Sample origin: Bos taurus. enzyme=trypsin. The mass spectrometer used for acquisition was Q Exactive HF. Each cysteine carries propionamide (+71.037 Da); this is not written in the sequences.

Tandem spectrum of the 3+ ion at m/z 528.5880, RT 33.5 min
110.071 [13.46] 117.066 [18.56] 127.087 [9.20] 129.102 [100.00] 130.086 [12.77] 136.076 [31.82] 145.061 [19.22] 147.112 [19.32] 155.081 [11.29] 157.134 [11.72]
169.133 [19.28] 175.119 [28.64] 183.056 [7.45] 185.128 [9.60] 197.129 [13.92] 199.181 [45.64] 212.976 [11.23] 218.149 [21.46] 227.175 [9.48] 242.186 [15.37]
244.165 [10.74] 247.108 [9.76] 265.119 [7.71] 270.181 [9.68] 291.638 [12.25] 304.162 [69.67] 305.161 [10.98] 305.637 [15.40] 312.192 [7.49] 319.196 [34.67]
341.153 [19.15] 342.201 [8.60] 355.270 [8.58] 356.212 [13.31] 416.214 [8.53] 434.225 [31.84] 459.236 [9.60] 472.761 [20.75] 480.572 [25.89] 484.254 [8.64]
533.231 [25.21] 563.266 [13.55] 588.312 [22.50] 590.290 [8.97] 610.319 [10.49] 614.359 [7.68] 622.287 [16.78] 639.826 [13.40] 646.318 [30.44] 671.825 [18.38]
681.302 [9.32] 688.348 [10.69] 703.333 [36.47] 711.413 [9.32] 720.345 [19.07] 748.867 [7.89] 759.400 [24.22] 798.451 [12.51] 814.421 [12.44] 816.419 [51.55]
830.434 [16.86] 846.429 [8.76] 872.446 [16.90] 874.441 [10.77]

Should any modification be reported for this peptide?
Yes. To be listed: oxidation on M5.

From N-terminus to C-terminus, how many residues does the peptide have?
It has 14 residues.

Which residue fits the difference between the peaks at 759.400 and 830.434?
The spacing of 71.034 matches alanine (A), whose residue mass is 71.037.

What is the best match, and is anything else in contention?
SGPVM(+15.99)EHALLNDER (near certain, 99%)

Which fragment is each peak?
- 110.071: imm. H
- 117.066: a2
- 145.061: b2
- 175.119: y1
- 304.162: y2
- 480.572: y12^3+
- 484.254: y8^2+
- 533.231: y4
- 590.290: y10-CH4SO^2+
- 622.287: y10^2+
- 639.826: y11-CH4SO^2+
- 646.318: y5
- 671.825: y11^2+
- 681.302: int(PVM(+15.99)EHA)
- 688.348: y12-CH4SO^2+
- 720.345: y12^2+
- 748.867: y13^2+
- 759.400: y6
- 830.434: y7
- 874.441: b9-CH4SO